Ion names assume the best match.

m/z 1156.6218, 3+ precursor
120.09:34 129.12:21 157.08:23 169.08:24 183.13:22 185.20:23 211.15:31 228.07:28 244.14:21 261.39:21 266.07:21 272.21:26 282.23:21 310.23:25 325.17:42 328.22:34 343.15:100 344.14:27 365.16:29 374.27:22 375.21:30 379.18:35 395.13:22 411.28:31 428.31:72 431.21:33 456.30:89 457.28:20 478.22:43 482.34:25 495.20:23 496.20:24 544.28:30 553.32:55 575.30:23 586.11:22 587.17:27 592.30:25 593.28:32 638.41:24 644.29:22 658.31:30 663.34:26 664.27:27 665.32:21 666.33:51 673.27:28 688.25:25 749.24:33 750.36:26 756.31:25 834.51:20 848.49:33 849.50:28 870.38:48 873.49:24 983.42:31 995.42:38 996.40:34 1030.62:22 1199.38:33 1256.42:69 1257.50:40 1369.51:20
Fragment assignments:
* 478.22 = y3
* 593.28 = y4
* 756.31 = y5
* 870.38 = y6
* 983.42 = y7
* 1199.38 = y9
* 1256.42 = y10
* 1369.51 = y11
* 185.20 = b2
* 343.15 = b4
* 456.30 = b5
* 553.32 = b6
* 666.33 = b7
* 834.51 = b9
* 1030.62 = b11
* 129.12 = y1-H2O
* 575.30 = y4-H2O
* 325.17 = b4-H2O
* 157.08 = a2
* 638.41 = a7
* 457.28 = b5 13C
* 1257.50 = y10 13C
Candidate peptides: {"AITGLPLPAPVINAPSVM[Oxidation]INLIGSELNYDW[Dioxidation]LK": 0.85}
Precursor error: +0.4 ppm; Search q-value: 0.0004; Residues whose order the peaks leave open: A1-I2, T3-G4, P8-A9, P10-V11, I12-L21, S24-E25, W30-K32

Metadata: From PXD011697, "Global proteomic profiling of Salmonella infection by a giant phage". The biological source of the sample is Salmonella phage SPN3US. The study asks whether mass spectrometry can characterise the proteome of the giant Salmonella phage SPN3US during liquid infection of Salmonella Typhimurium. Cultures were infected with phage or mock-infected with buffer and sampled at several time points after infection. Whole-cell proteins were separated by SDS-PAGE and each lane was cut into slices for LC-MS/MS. Sample details: material: cells; medium: M9CA medium with glucose. Enzyme: trypsin. Instrument: Orbitrap Fusion Lumos. Low-resolution MS/MS; allow 0.5 m/z on fragment masses.